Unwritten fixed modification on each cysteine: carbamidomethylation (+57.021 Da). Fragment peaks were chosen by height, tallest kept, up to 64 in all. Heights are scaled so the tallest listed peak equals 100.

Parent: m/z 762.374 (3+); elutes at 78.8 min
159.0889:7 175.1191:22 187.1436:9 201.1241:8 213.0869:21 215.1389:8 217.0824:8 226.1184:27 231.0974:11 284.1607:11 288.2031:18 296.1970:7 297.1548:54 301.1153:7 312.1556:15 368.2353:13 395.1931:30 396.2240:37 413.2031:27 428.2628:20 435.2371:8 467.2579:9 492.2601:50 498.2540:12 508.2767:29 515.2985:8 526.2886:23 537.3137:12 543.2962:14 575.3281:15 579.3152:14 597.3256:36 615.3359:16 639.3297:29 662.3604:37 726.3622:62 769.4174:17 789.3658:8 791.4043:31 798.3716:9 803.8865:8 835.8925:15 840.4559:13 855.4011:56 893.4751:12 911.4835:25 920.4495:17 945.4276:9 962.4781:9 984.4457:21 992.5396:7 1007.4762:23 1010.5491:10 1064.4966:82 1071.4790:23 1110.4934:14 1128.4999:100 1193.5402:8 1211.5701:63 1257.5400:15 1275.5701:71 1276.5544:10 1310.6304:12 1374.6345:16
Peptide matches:
- ETVTLAPGAAVFGSEESFGM(+15.99)IR (confidence 99%)
Share of listed intensity explained: 83%
Cleavages seen: 15 of 21
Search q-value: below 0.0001
Source protein: Succinyl-CoA:3-ketoacid-coenzyme A transferase (SMACR_05910, A0A8S8ZW97)
Protein positions: 369-390
Protein's organism: Sordaria macrospora
Precursor neutral mass: 2284.100 Da
Residues the ladder does not order: E1-T2, V3-A6, P7-G8
Matched peaks:
1128.50,y10
1064.50,y10-CH4SO
1275.57,y11
1211.57,y11-CH4SO
726.36,y6
855.40,y7
297.15,int. APGA
492.26,y4
396.22,int. PGAAV
662.36,y6-CH4SO
597.33,b6-H2O
791.40,y7-CH4SO
639.33,y5
226.12,int. APG
413.20,b4-H2O
911.48,b10
526.29,b5-H2O
1071.48,y9
1007.48,y9-CH4SO
175.12,y1
213.09,b2-H2O
984.45,y8
428.26,y4-CH4SO
288.20,y2
920.45,y8-CH4SO
769.42,b8
615.34,b6
1374.63,y12
575.33,y5-CH4SO
835.89,y16 2+
312.16,b3-H2O
1110.49,y10-H2O
543.30,int. PGAAVF
893.48,b10-H2O
1310.63,y12-CH4SO
231.10,b2
1010.55,b11
187.14,int. TL-CO
217.08,int. SE
435.24,y3
215.14,int. TL
201.12,int. TV
992.54,b11-H2O

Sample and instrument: Sample origin: Sordaria macrospora. Sample conditions: strain: R19027 (wild type); genotype: wild type; genome: PRJNA391581; material: mycelium; time: 7 days; medium: BMM liquid medium; method: trypsin digestion, pH 8. The digestion used trypsin.